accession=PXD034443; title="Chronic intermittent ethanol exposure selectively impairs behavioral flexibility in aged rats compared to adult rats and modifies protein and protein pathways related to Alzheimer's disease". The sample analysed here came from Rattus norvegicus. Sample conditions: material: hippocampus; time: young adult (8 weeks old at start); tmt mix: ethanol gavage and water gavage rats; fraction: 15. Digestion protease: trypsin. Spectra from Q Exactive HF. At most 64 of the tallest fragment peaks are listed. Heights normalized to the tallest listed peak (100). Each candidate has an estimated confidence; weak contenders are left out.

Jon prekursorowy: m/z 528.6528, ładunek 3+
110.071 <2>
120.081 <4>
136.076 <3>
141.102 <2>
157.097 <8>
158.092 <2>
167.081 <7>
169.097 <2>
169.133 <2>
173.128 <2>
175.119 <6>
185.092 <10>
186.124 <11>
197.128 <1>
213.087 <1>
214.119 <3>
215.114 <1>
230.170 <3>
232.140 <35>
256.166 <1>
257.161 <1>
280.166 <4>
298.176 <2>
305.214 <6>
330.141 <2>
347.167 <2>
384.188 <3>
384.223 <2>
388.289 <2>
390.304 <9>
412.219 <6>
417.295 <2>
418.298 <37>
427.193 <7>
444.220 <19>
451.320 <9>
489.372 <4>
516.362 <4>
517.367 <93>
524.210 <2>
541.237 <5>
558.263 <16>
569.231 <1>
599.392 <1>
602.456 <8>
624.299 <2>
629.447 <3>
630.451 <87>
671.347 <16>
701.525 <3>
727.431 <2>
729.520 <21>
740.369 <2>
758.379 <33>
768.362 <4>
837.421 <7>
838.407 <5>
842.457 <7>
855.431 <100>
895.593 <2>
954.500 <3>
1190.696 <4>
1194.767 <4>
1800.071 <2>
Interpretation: [TMTpro]-IVIVPSLNPDGR
Reliability: 99%
Runners-up: none
Formula: C65[13C]7H123N17[15N]2O20
Calculated monoisotopic mass: 1582.9367 Da
Precursor mass error: -0.1 ppm
Intensity explained: 87%
Backbone bonds with an ion: 11 of 11
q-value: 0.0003
Protein: Carboxypeptidase D (Cpd, Q9JHW1)
Position in protein: 1028-1039
Taxon: Rattus norvegicus
Identified fragments:
y8 855.431
b2 517.367
b3 630.451
b1 418.298
y2 232.140
y7 758.379
b4 729.520
y4 444.220
y6 671.347
y5 558.263
PS internal 185.092
a1 390.304
PS-CO internal 157.097
a3 602.456
PS-H2O internal 167.081
y8-H2O 837.421
y4-NH3 427.193
intact tag 305.214
PSLN internal 412.219
y1 175.119
y5-NH3 541.237
y8-NH3 838.407
a2 489.372
PSL-H2O internal 280.166
y9 954.500
a4 701.525
y1-NH3 158.092
PSL internal 298.176
VP-CO internal 169.133
y3 347.167
y3-NH3 330.141
y7-H2O 740.369
PSLNPD internal 624.299
b6-H2O 895.593
VP internal 197.128
y2-NH3 215.114
PD internal 213.087